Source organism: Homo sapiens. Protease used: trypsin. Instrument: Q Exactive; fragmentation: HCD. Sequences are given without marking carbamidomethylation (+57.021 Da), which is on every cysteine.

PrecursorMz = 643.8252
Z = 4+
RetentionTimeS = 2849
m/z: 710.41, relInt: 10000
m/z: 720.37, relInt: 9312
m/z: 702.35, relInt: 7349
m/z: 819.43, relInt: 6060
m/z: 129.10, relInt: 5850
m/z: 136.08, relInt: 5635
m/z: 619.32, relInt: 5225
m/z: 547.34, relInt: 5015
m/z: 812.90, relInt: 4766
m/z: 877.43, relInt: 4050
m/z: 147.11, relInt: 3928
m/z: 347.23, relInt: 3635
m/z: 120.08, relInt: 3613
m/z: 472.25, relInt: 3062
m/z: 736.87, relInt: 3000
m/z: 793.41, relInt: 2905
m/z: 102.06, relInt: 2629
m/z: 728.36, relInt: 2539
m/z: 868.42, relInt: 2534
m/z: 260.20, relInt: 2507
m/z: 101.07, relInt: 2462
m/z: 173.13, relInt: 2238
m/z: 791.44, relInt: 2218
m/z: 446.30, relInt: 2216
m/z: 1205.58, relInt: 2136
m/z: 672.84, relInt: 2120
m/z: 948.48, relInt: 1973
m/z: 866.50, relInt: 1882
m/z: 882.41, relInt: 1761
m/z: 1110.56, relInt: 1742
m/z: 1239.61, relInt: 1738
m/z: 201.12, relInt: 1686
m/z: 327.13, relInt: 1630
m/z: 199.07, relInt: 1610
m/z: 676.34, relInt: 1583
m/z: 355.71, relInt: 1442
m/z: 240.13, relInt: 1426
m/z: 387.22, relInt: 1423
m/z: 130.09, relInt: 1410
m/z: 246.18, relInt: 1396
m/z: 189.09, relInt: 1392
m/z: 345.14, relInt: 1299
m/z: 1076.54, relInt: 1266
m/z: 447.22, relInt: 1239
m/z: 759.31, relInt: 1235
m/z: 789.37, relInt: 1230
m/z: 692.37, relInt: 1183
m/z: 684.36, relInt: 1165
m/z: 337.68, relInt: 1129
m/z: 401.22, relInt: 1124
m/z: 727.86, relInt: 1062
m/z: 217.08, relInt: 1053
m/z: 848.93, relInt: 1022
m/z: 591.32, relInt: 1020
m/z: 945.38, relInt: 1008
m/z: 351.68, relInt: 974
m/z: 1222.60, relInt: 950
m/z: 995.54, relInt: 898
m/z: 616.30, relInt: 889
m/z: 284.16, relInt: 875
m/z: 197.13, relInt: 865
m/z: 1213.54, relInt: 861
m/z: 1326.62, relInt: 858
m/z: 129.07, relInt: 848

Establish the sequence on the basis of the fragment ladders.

Neutral mass 2571.272 Da (precursor m/z 643.8252, 4+).

Starting from water plus a proton (19.018), the y series reads from the C-terminus:
y1 147.11: +128.09 = K
y2 246.18: +99.07 = V
y3 347.23: +101.05 = T
y4 446.30: +99.07 = V
y5 547.34: +101.04 = T
y6 710.41: +163.07 = Y
y(n) 866.50: +156.09 = a gap that may be R, or G + V (this step gives no order)
y(n) 995.54: +129.04 = E
y(n) 1110.56: +115.02 = D
y(n) 1239.61: +129.05 = E
Last y ion to MH+: 1332.67 = a gap that this step does not resolve

Starting from a proton (1.007), the b series reads from the N-terminus:
b(n) 472.25: +471.24 = a gap that this step does not resolve
b(n) 619.32: +147.07 = F
b(n) 720.37: +101.05 = T
b(n) 819.43: +99.06 = V
b(n) 948.48: +129.05 = E
b(n) 1076.54: +128.06 = a gap that may be Q, or A + G (this step gives no order)
b(n) 1205.58: +129.04 = E

From b 1205.58, y 1239.61 and the neutral mass: 128.10 = K

From these steps alone: <471.24>FTVE<128.06>EKEDE<156.09>YTVTVK.

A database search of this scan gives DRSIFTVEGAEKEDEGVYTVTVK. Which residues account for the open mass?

471.24 = DRSI (calculated 471.244)
128.06 = GA (calculated 128.059)
156.09 = GV (calculated 156.090)
Its calculated mass is 2571.270 Da, and the precursor gives 2571.272.

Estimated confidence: 99%
Fragment assignments: 101.07 (internal-GA-CO); 102.06 (imm E); 120.08 (imm F); 129.07 (internal-GA); 129.10 (y1-H2O); 130.09 (y1-NH3); 136.08 (imm Y); 147.11 (y1); 173.13 (internal-SI-CO); 201.12 (internal-SI); 246.18 (y2); 347.23 (y3); 351.68 (b6-H2O(2+)); 355.71 (y6(2+)); 401.22 (b7-H2O(2+)); 446.30 (y4); 472.25 (b4); 547.34 (y5); 591.32 (a5); 619.32 (b5); 684.36 (y12(2+)); 692.37 (a6); 702.35 (b6-H2O); 710.41 (y6); 720.37 (b6); 789.37 (b14(2+)); 791.44 (a7); 812.90 (y15(2+)); 819.43 (b7); 866.50 (y8); 868.42 (y16-H2O(2+)); 877.43 (y16(2+)); 882.41 (b16(2+)); 948.48 (b8); 995.54 (y9); 1076.54 (b10); 1110.56 (y10); 1205.58 (b11); 1239.61 (y11)